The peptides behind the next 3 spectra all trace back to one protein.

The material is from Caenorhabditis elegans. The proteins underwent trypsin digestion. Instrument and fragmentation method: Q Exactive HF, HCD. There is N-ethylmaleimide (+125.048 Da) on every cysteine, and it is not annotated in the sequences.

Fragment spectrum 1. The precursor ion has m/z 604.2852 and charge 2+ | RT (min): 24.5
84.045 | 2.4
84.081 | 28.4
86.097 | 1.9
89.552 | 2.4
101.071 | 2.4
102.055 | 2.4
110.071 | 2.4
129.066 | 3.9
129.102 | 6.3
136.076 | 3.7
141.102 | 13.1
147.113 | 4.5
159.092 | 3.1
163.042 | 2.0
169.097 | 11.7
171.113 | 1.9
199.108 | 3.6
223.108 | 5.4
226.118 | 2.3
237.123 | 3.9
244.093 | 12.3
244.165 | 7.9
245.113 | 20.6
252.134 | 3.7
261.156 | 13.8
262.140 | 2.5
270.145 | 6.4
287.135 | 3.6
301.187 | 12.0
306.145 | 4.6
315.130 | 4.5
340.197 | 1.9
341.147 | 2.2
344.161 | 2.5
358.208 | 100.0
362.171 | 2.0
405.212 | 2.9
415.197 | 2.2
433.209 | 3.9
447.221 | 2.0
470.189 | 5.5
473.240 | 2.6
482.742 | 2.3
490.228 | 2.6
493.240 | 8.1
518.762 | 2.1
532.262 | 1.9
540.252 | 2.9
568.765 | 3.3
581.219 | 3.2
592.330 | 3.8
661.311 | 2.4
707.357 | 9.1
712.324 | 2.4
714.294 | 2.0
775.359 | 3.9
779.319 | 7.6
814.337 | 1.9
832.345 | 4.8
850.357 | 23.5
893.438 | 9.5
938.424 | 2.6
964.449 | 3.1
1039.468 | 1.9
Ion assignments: y1+ 147.113 | y2+ 262.140 | y5+ 592.330 | y6+ 707.357 | y7+ 893.438 | y7++ 447.221 | y8++ 482.742 | y9++ 540.252 | y10++ 568.765 | b2+ 129.066 | b3+ 244.093 | b4+ 315.130 | y1-H2O+ 129.102 | y2-NH3+ 245.113 | a2+ 101.071 | a4+ 287.135 | immonium K-NH3 84.081 | immonium W 159.092
Best candidate: AGDAWDTTKDK (99%)

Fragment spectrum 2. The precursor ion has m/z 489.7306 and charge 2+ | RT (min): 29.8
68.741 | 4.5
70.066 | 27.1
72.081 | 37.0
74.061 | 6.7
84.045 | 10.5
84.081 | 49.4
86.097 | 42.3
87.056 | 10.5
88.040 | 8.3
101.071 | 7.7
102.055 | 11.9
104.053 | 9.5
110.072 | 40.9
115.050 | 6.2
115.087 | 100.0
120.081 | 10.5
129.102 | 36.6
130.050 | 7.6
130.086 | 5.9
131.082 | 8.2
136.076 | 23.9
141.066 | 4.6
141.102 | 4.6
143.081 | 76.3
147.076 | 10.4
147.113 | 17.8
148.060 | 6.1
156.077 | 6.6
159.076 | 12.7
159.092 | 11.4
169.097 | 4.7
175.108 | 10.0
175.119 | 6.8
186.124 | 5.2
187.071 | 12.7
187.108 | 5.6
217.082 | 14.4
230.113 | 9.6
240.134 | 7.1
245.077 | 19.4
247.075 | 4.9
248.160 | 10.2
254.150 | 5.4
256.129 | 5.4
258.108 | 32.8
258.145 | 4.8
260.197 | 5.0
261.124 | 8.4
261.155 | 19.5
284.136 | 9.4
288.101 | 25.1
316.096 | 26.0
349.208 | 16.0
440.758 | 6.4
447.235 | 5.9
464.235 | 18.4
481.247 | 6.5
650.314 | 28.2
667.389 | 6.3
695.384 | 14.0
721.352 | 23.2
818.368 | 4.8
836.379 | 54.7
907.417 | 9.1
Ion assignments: y1+ 147.113 | y2+ 248.160 | y3+ 349.208 | y4+ 464.235 | y5+ 650.314 | y6+ 721.352 | y7+ 836.379 | y8+ 907.417 | b2+ 143.081 | b3+ 258.108 | y1-H2O+ 129.102 | y1-NH3+ 130.086 | y7-H2O+ 818.368 | a2+ 115.087 | a3+ 230.113 | immonium T 74.061 | immonium K-NH3 84.081 | immonium D 88.040 | immonium W 159.092
Best candidate: AADAWDTTK (99%)

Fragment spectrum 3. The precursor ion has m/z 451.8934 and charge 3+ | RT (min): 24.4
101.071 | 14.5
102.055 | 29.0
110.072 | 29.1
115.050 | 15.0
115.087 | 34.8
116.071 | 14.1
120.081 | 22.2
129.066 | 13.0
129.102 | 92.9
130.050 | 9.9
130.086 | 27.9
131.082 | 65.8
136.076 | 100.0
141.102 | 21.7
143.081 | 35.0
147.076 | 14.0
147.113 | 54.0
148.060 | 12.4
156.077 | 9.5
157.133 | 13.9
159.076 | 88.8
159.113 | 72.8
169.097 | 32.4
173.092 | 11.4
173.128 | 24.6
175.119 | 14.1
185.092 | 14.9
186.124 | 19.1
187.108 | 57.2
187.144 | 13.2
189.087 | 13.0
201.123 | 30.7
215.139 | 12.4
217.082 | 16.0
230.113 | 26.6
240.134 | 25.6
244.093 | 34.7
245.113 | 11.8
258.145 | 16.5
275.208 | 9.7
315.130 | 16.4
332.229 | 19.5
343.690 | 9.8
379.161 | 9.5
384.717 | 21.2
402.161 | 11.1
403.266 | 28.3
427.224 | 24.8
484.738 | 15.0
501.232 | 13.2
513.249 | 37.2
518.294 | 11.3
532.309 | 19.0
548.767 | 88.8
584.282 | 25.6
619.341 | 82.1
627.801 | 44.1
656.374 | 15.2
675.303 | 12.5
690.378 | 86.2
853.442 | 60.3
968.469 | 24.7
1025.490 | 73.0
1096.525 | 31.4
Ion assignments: y1+ 147.113 | y2+ 275.208 | y3+ 332.229 | y4+ 403.266 | y5+ 532.309 | y6+ 619.341 | y7+ 690.378 | y8+ 853.442 | y8++ 427.224 | y9+ 968.469 | y9++ 484.738 | y10+ 1025.490 | y10++ 513.249 | y11+ 1096.525 | y11++ 548.767 | y12++ 584.282 | y13++ 627.801 | b2+ 187.108 | b3+ 258.145 | b6+ 501.232 | y1-H2O+ 129.102 | y1-NH3+ 130.086 | b2-H2O+ 169.097 | b3-H2O+ 240.134 | a2+ 159.113 | internal AG-CO 101.071 | internal AA-CO 115.087 | internal AG 129.066 | internal SA-CO 131.082 | internal AA 143.081 | internal SA 159.076 | internal GK 186.124 | internal SE-CO 189.087 | internal SE 217.082 | internal SAA 230.113 | internal AGD 244.093 | internal AAGD 315.130 | immonium E 102.055 | immonium Y 136.076
Best candidate: VSAAGDYASEAGKK (99%)

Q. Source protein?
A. Plant Late Embryo Abundant (LEA) related (lea-1, H2FLL1).

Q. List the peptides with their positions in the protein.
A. VSAAGDYASEAGKK (143-156), AGDAWDTTKDK (424-434), AADAWDTTK (602-610).

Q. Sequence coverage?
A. The peptides cover 34 of the 1397 residues, i.e. 2%.